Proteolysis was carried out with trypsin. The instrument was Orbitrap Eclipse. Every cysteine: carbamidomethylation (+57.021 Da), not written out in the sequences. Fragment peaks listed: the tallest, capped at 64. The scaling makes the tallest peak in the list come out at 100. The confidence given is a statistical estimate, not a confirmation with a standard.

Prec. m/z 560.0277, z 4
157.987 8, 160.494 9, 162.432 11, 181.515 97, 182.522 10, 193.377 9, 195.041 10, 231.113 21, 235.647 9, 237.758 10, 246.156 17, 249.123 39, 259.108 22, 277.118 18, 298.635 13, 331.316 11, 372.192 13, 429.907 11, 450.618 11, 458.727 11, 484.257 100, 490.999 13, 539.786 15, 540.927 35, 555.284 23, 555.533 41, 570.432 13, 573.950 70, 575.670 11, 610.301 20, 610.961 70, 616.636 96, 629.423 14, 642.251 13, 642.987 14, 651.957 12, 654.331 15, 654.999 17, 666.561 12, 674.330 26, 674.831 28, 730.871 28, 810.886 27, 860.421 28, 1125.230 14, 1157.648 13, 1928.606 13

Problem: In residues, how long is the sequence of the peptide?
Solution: Length: 18 residues.

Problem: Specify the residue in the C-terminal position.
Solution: R, arginine.

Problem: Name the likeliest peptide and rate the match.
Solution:
  EFIQVCIQHDPNQRPEAR (prob. 99%)

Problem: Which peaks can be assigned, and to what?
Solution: 484.257 y_8^2+, 616.636 y_15^3+, 573.950 y_14^3+, 249.123 a_2, 540.927 y_13^3+, 674.831 y_11^2+ isotope, 860.421 y_14^2+, 730.871 y_12^2+, 810.886 y_13^2+, 674.330 y_11^2+, 259.108 b_2-H2O, 610.301 y_10^2+, 277.118 b_2, 246.156 y_2, 654.331 y_16^3+, 372.192 b_3-H2O, 490.999 y_16^4+